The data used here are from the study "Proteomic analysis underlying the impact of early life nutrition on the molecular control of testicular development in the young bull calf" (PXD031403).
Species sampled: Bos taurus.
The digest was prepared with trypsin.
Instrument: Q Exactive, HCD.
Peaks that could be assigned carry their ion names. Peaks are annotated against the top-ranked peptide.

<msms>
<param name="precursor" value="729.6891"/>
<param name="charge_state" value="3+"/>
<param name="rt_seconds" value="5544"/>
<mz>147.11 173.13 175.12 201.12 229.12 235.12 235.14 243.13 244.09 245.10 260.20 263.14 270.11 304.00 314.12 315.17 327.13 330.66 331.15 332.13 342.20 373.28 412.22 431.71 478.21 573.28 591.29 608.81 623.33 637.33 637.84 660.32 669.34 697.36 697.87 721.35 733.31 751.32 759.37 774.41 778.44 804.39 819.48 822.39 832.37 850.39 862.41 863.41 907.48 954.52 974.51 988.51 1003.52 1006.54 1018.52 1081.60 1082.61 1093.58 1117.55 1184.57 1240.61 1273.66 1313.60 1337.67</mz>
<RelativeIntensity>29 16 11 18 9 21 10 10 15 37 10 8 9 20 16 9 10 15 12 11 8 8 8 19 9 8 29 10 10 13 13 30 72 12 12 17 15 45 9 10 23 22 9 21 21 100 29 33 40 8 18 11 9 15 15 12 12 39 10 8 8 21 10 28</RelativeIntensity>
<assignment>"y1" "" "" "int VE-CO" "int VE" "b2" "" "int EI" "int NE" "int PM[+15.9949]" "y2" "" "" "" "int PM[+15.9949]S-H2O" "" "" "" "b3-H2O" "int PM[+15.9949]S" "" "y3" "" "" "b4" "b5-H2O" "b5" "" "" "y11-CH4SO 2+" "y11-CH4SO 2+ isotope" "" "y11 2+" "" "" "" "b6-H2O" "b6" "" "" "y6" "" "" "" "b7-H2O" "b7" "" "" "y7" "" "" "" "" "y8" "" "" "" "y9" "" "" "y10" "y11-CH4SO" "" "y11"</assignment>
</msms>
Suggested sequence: HPNEIC[+57.0215]VPM[+15.9949]SVEFEELLK (99%)
Elemental formula: C96H151N23O31S2 | Share of listed intensity explained: 59% | Cleavages seen: 13 of 17 | Protein: Splicing factor 3a subunit 3 (SF3A3, Q3SWY7) | Protein positions: 98-115 | Residues the ladder does not order: H1-P2, N3-E4, F13-E15